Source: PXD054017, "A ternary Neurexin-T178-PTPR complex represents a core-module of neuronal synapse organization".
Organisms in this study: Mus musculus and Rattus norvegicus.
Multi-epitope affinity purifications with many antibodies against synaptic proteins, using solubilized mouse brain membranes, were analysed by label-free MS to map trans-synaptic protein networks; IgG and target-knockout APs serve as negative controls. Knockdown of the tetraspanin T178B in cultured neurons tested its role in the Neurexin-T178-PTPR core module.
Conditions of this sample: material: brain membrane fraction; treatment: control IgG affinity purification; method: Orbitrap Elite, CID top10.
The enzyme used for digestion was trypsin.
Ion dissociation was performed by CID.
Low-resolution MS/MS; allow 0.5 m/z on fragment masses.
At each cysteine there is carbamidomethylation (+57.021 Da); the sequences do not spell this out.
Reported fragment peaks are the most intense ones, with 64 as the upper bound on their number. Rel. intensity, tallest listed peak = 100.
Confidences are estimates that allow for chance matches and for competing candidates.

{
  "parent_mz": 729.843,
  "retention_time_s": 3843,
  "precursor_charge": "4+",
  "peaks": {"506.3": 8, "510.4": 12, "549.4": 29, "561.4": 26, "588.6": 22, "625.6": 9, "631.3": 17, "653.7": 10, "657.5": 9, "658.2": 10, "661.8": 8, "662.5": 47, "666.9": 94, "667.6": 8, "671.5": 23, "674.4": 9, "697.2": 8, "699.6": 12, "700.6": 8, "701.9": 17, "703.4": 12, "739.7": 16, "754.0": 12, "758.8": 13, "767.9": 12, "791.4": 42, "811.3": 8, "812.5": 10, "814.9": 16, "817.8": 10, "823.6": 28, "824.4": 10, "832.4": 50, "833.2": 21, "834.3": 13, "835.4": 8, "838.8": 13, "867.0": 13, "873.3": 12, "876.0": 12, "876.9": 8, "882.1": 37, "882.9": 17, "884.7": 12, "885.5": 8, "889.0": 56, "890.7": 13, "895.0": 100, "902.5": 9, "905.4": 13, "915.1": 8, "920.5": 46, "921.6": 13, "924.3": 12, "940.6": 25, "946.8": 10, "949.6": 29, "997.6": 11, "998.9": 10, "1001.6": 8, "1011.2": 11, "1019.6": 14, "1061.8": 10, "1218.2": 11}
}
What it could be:
1) SFPAYYTSHVQEEQTEVEETIEATK (near certain, 99%)
Formula: C128H190N30O48 | Matched intensity: 32% | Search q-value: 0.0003 | Taxon: Mus musculus | Measured neutral mass: 2915.343 Da
Labelled peaks: 895.0 [y23+++] | 662.5 [y6] | 920.5 [y8] | 791.4 [y7] | 949.6 [b16++] | 561.4 [y5] | 940.6 [b16-H2O++] | 1019.6 [y9] | 921.6 [y8 M+1] | 876.0 [b15-H2O++] | 754.0 [y13++] | 902.5 [y8-H2O] | 667.6 [y17+++] | 1001.6 [y9-H2O]